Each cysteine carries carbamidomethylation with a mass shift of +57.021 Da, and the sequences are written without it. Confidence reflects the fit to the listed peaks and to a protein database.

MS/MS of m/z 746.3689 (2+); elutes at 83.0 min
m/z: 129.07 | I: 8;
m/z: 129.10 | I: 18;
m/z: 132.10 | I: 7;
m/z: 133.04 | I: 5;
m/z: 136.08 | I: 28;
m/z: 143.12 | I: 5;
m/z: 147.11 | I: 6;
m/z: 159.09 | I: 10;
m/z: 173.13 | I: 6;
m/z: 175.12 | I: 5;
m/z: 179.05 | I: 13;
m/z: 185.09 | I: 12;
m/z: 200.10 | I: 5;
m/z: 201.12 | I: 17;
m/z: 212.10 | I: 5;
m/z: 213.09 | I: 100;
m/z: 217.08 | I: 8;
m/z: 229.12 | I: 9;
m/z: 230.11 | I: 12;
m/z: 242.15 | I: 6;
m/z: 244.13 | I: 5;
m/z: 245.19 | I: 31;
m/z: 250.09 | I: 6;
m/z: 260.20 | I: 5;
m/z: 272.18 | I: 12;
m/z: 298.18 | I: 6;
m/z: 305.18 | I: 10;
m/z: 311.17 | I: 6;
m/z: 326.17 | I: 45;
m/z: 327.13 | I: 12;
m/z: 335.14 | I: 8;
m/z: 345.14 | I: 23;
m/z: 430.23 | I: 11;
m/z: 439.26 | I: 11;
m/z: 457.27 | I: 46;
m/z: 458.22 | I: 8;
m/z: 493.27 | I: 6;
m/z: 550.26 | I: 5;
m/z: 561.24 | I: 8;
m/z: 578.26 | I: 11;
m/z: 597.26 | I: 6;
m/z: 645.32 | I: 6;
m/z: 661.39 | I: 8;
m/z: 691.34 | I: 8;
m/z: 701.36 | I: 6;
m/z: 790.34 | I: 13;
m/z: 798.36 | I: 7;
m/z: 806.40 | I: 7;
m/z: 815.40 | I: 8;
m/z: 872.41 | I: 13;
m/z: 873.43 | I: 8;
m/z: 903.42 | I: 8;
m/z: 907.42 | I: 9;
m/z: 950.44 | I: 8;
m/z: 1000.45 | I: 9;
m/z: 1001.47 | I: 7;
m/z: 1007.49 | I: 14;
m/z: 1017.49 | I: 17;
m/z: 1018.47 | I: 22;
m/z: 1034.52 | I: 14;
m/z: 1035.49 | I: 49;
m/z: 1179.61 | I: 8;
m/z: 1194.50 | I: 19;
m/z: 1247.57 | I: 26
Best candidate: GATDIDKNGYPDLI (almost certain)
Chemical formula: C65H102N16O24
Theoretical neutral mass: 1490.7253 Da
Precursor mass error: -1.4 ppm
Intensity explained: 68%
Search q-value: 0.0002
From protein: Integrin alpha-V (ITGAV, P06756)
Taxon: Homo sapiens
Order taken from the database: G1-A2, D6-K7, P11-D12
Explained peaks: 132.10 -> y1+ +I, 245.19 -> y2+ +L, 457.27 -> y4+ +PD, 1034.52 -> y9+, 129.07 -> b2+ +GA, 230.11 -> b3+ +T, 345.14 -> b4+ +D, 458.22 -> b5+ +I, 701.36 -> b7+ +DK, 815.40 -> b8+ +N, 872.41 -> b9+ +G, 1035.49 -> b10+ +Y, 1247.57 -> b12+ +PD, 439.26 -> y4-H2O+, 1017.49 -> y9-NH3+, 212.10 -> b3-H2O+, 327.13 -> b4-H2O+, 798.36 -> b8-NH3+, 1018.47 -> b10-NH3+, 430.23 -> a5+, 1007.49 -> a10+, 185.09 -> internal PD-CO, 201.12 -> internal DI-CO, 213.09 -> internal PD, 217.08 -> internal TD, 229.12 -> internal DI, 244.13 -> internal DK, 326.17 -> internal PDL, 335.14 -> internal NGY, 136.08 -> immonium Y

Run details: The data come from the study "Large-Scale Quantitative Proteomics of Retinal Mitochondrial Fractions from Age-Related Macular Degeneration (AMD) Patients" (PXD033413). Biological source: Homo sapiens. Sample conditions: material: retinal pigment epithelium, organelle-enriched fraction; clinical group: early AMD (Minnesota Grading System stage 2). Proteins were subjected to digestion with trypsin. Recorded on Orbitrap Fusion Lumos.